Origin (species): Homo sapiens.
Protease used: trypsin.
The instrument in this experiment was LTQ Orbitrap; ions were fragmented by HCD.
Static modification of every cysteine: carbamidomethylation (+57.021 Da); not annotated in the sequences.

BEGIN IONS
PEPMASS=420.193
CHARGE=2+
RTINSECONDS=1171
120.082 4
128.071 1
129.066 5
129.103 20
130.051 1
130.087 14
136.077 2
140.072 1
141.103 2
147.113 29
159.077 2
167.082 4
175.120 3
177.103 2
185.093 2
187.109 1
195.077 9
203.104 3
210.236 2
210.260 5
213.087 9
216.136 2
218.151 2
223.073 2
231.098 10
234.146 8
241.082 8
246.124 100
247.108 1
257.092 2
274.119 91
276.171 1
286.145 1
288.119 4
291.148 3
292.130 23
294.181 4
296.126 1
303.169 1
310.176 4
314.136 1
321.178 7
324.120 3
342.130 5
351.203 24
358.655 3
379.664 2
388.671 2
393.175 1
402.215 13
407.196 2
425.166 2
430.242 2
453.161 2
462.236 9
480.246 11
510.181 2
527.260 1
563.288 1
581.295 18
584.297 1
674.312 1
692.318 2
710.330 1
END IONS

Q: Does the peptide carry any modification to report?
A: Nope.

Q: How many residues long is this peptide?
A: 7 residues in total.

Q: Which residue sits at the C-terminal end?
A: Residue: lysine (K).

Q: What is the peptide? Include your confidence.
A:
#1 EETEGFK | almost certain, 99%

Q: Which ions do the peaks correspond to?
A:
| m/z | ion |
|---|---|
| 120.08 | Imm-F |
| 129.10 | y1-H2O |
| 130.09 | y1-NH3 |
| 147.11 | y1 |
| 231.10 | a2 |
| 241.08 | b2-H2O |
| 276.17 | y2-H2O |
| 288.12 | internal-TEG |
| 291.15 | y5++ |
| 294.18 | y2 |
| 342.13 | b3-H2O |
| 351.20 | y3 |
| 462.24 | y4-H2O |
| 480.25 | y4 |
| 563.29 | y5-H2O |
| 581.30 | y5 |
| 692.32 | y6-H2O |
| 710.33 | y6 |